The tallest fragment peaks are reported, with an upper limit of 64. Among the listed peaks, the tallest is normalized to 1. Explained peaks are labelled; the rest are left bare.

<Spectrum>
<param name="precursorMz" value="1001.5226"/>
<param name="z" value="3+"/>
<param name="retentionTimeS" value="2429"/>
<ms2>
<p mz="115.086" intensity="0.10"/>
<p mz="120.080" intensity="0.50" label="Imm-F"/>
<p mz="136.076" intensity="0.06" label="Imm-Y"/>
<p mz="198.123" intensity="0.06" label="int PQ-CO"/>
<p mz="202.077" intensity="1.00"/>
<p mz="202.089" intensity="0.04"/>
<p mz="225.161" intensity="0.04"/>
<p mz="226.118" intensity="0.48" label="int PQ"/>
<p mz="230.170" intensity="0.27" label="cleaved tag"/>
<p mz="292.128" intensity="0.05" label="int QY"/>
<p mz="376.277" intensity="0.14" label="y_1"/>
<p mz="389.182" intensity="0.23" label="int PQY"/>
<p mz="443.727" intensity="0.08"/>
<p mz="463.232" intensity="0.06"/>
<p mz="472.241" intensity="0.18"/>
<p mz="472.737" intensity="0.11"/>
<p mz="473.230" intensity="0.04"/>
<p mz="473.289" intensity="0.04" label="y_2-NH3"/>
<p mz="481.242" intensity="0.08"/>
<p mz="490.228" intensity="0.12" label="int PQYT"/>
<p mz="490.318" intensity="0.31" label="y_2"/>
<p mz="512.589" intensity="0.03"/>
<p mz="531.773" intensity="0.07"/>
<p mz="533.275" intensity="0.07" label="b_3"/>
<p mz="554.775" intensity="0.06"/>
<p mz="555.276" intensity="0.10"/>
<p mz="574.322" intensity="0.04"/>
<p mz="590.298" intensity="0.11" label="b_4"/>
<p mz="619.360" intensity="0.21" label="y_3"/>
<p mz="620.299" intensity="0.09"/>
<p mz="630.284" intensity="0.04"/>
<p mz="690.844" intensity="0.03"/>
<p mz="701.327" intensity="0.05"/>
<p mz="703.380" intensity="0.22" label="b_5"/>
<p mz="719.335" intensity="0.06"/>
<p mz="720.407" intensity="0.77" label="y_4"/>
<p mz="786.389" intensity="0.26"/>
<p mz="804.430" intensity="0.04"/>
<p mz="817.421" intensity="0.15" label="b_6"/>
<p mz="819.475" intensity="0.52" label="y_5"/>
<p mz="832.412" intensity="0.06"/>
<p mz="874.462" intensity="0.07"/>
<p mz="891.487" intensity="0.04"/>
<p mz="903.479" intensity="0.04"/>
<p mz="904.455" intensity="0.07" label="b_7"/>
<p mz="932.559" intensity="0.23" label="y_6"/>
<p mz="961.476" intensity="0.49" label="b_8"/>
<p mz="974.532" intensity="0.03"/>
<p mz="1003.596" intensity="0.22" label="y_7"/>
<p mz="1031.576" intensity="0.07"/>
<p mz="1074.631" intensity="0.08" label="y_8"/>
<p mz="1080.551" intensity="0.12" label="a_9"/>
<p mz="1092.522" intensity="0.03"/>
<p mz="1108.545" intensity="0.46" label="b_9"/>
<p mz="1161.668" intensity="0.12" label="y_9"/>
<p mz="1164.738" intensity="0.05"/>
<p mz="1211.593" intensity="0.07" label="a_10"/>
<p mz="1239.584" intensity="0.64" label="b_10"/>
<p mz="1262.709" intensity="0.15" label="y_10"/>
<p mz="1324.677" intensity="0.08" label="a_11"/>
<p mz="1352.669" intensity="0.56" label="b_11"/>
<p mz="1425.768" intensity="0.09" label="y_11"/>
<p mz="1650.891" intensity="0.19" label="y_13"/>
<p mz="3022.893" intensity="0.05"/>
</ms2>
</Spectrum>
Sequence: (+229.16)-ESSGLNSGFMIPQYTSAALVTENK(+229.16) [confident]
Modified residues: a TMT 6/10/11-plex tag on the N-terminus and a TMT 6/10/11-plex tag on K24
Formula: C126[13C]8H214N30[15N]2O43S
Precursor mass error: -0.4 ppm
Bonds covered: 20 of 23
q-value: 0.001
Cleavage: one end was not made by the enzyme

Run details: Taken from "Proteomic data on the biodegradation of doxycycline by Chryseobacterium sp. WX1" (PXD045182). The sample originates from Chryseobacterium sp. P567. Conditions of this sample: strain: WX1; material: cells; time: 24 h; medium: doxycycline degradation medium. Proteolysis: trypsin. The instrument was Orbitrap Exploris 480, and the fragmentation method was HCD.